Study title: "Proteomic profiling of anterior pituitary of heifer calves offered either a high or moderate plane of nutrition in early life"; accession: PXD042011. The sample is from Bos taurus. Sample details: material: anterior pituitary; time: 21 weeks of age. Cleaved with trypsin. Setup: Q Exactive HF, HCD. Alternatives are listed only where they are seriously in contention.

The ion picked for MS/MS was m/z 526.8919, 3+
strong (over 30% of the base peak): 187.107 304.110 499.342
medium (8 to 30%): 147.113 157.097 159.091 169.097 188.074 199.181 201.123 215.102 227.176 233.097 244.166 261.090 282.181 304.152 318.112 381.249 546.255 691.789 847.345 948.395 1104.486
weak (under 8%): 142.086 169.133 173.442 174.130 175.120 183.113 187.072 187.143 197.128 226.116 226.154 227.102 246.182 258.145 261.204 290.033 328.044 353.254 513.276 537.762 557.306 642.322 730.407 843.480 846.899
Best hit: DVMEGVTADDHMMK
P(correct): 0.90
PTMs: none | Intensity explained: 36% | Backbone bonds with an ion: 6 of 13 | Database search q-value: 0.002 | Protein: DBIRD complex subunit ZNF326 (ZNF326, F1MJM0) | Measured neutral mass: 1577.654 Da | Residues the ladder does not order: D1-V2, M3-E4, G5-V6, A8-D10, H11-M13
Annotated peaks: 187.107 (a2) | 147.113 (y1) | 215.102 (b2) | 318.112 (MEG internal) | 948.395 (y8) | 847.345 (y7) | 546.255 (y4) | 1104.486 (y10) | 258.145 (GVT internal)